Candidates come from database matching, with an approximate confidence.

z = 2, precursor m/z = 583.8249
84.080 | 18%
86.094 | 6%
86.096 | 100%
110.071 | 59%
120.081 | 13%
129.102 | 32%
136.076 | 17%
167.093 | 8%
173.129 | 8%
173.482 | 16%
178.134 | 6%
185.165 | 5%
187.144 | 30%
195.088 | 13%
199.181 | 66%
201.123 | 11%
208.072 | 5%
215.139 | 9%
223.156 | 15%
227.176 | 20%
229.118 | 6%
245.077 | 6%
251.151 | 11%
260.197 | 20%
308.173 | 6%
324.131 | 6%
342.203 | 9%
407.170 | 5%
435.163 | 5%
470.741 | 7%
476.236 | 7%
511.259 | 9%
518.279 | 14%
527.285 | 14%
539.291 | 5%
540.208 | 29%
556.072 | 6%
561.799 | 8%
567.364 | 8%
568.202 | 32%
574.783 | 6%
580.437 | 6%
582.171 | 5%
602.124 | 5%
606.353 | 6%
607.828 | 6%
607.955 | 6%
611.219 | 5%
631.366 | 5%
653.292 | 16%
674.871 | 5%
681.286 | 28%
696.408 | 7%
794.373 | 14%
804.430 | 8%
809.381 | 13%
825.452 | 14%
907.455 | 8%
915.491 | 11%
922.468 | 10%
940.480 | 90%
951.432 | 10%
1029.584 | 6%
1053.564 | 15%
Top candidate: LLDEEGHIKL
Confidence in the match: 0.50
Alternative assignments: LLDEEGHIKI (confidence 0.50)
Mass alone cannot separate the I and L versions.
Ions assigned for the first candidate:
84.080,K-NH3 immonium
86.096,L/I immonium
110.071,H immonium
167.093,internal-GH-CO
195.088,internal-GH
199.181,a2
201.123,internal-LD-CO
223.156,internal-HI-CO
227.176,b2
229.118,internal-LD
245.077,internal-DE
251.151,internal-HI
260.197,y2
308.173,internal-GHI
324.131,internal-EGH
342.203,b3
470.741,y8++
518.279,b9++
527.285,y9++
567.364,y5
696.408,y6
794.373,b7
825.452,y7
907.455,b8
922.468,y8-H2O
940.480,y8
1053.564,y9

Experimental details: The sample originates from Homo sapiens. The sample: run type: fraction series; strain: SK-N-MC expressing HLA-A*02:01; material: cells; health: Ewing sarcoma; treatment: interferon gamma; dose: 100 IU/mL; time: 24 h; extract: HLA class I peptides (bb7.2 immunoprecipitation); fraction: 1. No protease step here; the peptides were measured undigested. The instrument in this experiment was Orbitrap Fusion; ions were fragmented by HCD.